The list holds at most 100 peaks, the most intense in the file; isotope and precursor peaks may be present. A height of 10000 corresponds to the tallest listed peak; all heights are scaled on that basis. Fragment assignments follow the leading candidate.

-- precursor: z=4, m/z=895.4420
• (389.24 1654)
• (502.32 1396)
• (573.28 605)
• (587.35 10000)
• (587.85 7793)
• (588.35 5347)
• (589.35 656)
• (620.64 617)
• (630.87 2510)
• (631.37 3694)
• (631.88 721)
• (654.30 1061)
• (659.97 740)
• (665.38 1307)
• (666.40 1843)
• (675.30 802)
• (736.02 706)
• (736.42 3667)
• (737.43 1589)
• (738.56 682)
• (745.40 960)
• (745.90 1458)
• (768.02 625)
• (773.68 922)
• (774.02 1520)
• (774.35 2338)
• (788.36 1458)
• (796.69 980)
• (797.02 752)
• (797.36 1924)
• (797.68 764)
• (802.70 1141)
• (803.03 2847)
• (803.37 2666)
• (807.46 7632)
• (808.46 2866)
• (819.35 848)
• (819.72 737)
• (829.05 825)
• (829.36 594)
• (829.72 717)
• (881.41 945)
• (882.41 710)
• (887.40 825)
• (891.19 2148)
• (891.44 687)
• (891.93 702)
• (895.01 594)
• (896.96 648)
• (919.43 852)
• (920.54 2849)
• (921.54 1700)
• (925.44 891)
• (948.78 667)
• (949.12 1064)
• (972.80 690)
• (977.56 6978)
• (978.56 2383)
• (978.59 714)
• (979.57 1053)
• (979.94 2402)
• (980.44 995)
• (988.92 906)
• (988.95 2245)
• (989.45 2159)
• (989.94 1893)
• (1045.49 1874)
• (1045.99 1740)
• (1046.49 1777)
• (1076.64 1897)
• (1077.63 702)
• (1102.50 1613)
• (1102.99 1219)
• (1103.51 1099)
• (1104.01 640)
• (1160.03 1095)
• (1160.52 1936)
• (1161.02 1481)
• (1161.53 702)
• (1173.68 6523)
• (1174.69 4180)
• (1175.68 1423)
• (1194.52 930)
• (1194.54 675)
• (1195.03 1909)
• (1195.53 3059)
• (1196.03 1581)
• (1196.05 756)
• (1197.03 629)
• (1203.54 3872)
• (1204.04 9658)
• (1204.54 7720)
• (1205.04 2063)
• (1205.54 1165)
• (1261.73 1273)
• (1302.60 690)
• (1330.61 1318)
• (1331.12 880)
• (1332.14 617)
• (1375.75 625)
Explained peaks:
| m/z | ion |
|---|---|
| 389.24 | y3 +LEK |
| 502.32 | y4 +I |
| 665.38 | y5 +Y |
| 736.42 | y6 +A |
| 807.46 | y7 +A |
| 920.54 | y8 +L |
| 977.56 | y9 +G |
| 1076.64 | y10 +V |
| 1173.68 | y11 +P |
| 587.35 | y11^2+ |
| 630.87 | y12^2+ +S |
| 1375.75 | y13 +D |
| 745.40 | y14^2+ +N |
| 675.30 | b11^2+ |
| 881.41 | b15^2+ |
| 988.95 | b18^2+ +GSA |
| 1045.49 | b19^2+ +L |
| 1102.50 | b20^2+ +N |
| 1160.03 | b21^2+ +D |
| 773.68 | b21^3+ |
| 1203.54 | b22^2+ +S |
| 802.70 | b22^3+ |
| 979.94 | b18-H2O^2+ |
| 1194.54 | b22-H2O^2+ |
| 1195.03 | b22-NH3^2+ |
| 891.19 | precursor-NH3^4+ |
| 587.85 | y11^2+ M+1 |
| 588.35 | y11^2+ M+2 |
| 631.37 | y12^2+ M+1 |
| 737.43 | y6 M+1 |
| 745.90 | y14^2+ M+1 |
| 774.02 | b21^3+ M+1 |
| 774.35 | b21^3+ M+2 |
| 803.03 | b22^3+ M+1 |
| 803.37 | b22^3+ M+2 |
| 808.46 | y7 M+1 |
| 891.44 | precursor-NH3^4+ M+1 |
| 921.54 | y8 M+1 |
| 978.56 | y9 M+1 |
| 979.57 | y9 M+2 |
| 980.44 | b18-H2O^2+ M+1 |
| 989.45 | b18^2+ M+1 |
| 989.94 | b18^2+ M+2 |
| 1045.99 | b19^2+ M+1 |
| 1046.49 | b19^2+ M+2 |
| 1077.63 | y10 M+1 |
| 1102.99 | b20^2+ M+1 |
| 1160.52 | b21^2+ M+1 |
| 1161.02 | b21^2+ M+2 |
| 1161.53 | b21^2+ M+3 |
| 1174.69 | y11 M+1 |
| 1195.53 | b22-NH3^2+ M+1 |
| 1196.03 | b22-NH3^2+ M+2 |
| 1204.04 | b22^2+ M+1 |
| 1204.54 | b22^2+ M+2 |
| 1205.04 | b22^2+ M+3 |
Interpretation: ESGYMHIQC[Propionamide]TKPDTVGSALNDSPVGLAAYILEK - confident
Modifications: propionamide on C9; Molecular formula: C156H248N40O52S2; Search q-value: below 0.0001; Source protein: Epoxide hydrolase 1 (EPHX1, P07099); Species: Homo sapiens; Residues the ladder does not order: E1-K11, P12-V15, G16-A18, L31-K33

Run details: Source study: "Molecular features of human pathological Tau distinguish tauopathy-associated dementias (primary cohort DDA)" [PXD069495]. Sampled organism(s): Homo sapiens. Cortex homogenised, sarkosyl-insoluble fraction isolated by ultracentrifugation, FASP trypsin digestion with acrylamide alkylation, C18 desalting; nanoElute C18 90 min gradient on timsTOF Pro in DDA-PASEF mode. Recorded for this sample: material: cerebral cortex; clinical group: Alzheimer disease; extract: sarkosyl-insoluble fraction. Digestion enzyme: trypsin. These spectra were measured on timsTOF Pro.